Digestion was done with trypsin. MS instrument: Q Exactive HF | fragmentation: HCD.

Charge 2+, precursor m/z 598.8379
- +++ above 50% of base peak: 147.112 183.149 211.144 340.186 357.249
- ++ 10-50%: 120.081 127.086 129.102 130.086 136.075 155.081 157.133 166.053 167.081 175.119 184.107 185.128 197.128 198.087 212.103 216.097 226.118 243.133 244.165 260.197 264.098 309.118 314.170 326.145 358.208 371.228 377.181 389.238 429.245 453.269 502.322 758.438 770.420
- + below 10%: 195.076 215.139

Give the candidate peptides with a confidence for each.
  (+26.02)-QGNLSSQVPLK 0.90

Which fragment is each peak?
{"147.112": "y1 +K", "260.197": "y2 +L", "357.249": "y3 +P", "758.438": "y7", "155.081": "b1 +(+26.02)-Q", "212.103": "b2 +G", "326.145": "b3 +N", "129.102": "y1-H2O", "130.086": "y1-NH3", "195.076": "b2-NH3", "309.118": "b3-NH3", "127.086": "a1", "184.107": "a2"}